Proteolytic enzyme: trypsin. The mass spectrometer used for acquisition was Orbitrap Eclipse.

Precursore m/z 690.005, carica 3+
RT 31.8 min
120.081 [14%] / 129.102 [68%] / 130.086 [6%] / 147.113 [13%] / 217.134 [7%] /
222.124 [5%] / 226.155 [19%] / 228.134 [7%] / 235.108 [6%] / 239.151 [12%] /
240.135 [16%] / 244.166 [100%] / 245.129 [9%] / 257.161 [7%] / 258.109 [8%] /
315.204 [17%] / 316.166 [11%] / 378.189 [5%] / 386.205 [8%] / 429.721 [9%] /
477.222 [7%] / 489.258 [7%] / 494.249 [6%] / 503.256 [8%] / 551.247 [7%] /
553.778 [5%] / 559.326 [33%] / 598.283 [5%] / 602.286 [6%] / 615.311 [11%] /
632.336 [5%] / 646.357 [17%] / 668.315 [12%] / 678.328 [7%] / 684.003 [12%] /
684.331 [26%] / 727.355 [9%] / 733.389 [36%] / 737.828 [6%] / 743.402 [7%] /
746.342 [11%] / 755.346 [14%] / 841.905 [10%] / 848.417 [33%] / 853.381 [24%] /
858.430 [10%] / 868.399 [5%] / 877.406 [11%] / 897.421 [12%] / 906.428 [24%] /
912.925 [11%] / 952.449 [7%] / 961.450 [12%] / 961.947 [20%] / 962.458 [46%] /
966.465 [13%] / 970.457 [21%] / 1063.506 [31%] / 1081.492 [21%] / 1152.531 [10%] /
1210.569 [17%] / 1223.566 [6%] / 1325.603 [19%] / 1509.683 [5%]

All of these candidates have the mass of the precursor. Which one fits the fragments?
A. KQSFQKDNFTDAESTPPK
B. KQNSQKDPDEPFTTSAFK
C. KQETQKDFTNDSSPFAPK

C, which is KQETQKDFTNDSSPFAPK. Count the b and y ions that match: 7 for A, 5 for B and 29 for C.

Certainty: 0.99
Marked peaks: 147.113: y1; 244.166: y2; 315.204: y3; 559.326: y5; 646.357: y6; 733.389: y7; 848.417: y8; 962.458: y9; 1063.506: y10; 1210.569: y11; 1325.603: y12; 727.355: y13^2+; 841.905: y15^2+; 906.428: y16^2+; 970.457: y17^2+; 257.161: b2; 386.205: b3; 615.311: b5; 743.402: b6; 858.430: b7; 429.721: b7^2+; 503.256: b8^2+; 553.778: b9^2+; 668.315: b11^2+; 1509.683: b13; 755.346: b13^2+; 877.406: b15^2+; 912.925: b16^2+; 961.450: b17^2+; 129.102: y1-H2O; 130.086: y1-NH3; 226.155: y2-H2O; 897.421: y16-H2O^2+; 961.947: y17-NH3^2+; 239.151: b2-H2O; 240.135: b2-NH3; 120.081: b2-H2O^2+; 598.283: b5-NH3; 494.249: b8-H2O^2+; 602.286: b10-NH3^2+; 746.342: b13-H2O^2+; 868.399: b15-H2O^2+; 952.449: b17-H2O^2+; 684.003: precursor-H2O^3+; 684.331: precursor-NH3^3+; 217.134: int PF-CO; 245.129: int PF; 258.109: int QE; 316.166: int PFA